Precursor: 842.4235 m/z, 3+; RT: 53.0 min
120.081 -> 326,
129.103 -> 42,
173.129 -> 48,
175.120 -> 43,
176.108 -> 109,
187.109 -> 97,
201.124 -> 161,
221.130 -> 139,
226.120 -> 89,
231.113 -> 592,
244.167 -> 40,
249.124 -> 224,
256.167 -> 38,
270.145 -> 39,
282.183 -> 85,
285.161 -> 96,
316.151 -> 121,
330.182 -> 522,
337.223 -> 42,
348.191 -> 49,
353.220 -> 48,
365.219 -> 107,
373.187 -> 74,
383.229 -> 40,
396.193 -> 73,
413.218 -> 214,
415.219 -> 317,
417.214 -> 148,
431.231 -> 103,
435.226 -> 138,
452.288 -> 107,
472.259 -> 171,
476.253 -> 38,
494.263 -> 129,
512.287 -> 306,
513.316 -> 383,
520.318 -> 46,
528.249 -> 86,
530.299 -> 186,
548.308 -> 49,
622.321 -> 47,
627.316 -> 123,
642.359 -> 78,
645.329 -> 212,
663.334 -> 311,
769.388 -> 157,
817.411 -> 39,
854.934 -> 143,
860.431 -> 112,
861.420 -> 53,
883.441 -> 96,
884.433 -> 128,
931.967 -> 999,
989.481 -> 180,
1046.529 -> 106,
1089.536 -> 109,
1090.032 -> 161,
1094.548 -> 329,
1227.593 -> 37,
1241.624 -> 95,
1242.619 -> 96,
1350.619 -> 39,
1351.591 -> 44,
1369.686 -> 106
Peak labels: 175.12 [y1 +R]; 513.32 [y4 +PQL]; 642.36 [y5 +E]; 860.43 [y7 +SM]; 1094.55 [y9 +PH]; 1241.62 [y10 +F]; 1369.69 [y11 +Q]; 854.93 [y14^2+ +PLE]; 883.44 [y15^2+ +G]; 931.97 [y16^2+ +P]; 989.48 [y17^2+ +D]; 1089.54 [y19^2+ +SL]; 249.12 [b2 +FT]; 348.19 [b3 +V]; 435.23 [b4 +S]; 548.31 [b5 +L]; 663.33 [b6 +D]; 817.41 [b8 +PG]; 231.11 [b2-H2O]; 330.18 [b3-H2O]; 417.21 [b4-H2O]; 530.30 [b5-H2O]; 645.33 [b6-H2O]; 221.13 [a2]; 520.32 [a5]; 173.13 [internal-TV-CO]; 187.11 [internal-VS]; 201.12 [internal-TV]; 226.12 [internal-PQ]; 316.15 [internal-SLD]; 365.22 [internal-PGPL]; 373.19 [internal-QFP]; 415.22 [internal-VSLD]; 494.26 [internal-PGPLE]; 622.32 [internal-PGPLEQ]; 120.08 [Imm-F]; 1090.03 [y19^2+ 13C]; 1242.62 [y10 13C]
Match: FTVSLDPGPLEQFPHSMEPQLR
Match probability: 0.99
Formula: C114H173N29O34S | Monoisotopic mass: 2524.2420 Da | Share of listed intensity explained: 75% | Bonds covered: 14 of 21 | Protein: mRNA turnover protein 4 homolog (MRTO4, Q9UKD2) | Location: 133-154 | Taxon: Homo sapiens | Neutral mass: 2524.249 Da

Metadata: organism=Homo sapiens. MS2 fragmentation method: HCD.